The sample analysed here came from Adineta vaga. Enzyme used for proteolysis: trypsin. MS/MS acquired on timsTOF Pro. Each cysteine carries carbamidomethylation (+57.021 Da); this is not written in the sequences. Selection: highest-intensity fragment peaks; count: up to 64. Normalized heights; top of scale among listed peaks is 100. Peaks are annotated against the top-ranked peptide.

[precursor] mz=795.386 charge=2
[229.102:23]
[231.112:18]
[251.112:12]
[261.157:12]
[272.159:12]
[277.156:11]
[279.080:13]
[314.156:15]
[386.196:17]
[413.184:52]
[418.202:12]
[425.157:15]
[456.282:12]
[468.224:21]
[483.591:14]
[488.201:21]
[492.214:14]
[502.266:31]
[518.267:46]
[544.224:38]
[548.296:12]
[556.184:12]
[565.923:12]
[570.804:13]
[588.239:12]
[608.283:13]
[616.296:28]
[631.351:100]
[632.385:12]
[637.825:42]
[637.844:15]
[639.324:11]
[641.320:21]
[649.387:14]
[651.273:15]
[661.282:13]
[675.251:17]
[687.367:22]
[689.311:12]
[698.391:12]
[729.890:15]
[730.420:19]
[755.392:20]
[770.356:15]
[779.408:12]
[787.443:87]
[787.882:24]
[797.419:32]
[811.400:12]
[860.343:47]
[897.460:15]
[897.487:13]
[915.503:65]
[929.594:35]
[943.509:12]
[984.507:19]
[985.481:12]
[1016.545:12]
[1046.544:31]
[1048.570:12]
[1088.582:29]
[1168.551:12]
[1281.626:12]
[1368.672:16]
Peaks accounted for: {"413.184": "b4", "488.201": "internal PMMQ", "518.267": "y4", "544.224": "b5", "631.351": "y5", "637.825": "y11^2", "730.420": "y6", "787.443": "y7", "860.343": "b8", "897.487": "y8-H2O", "915.503": "y8", "1046.544": "y9"}
Proposed sequence: (pyro)-QGFPMMQGVLTNQR [0.99]
Modifications: cyclisation to pyroglutamate on the N-terminus
Intensity explained: 40%
Bonds covered: 8 of 13
Observed mass: 1588.757 Da
Order not fixed by the main ion series: Q1-F3, T11-R14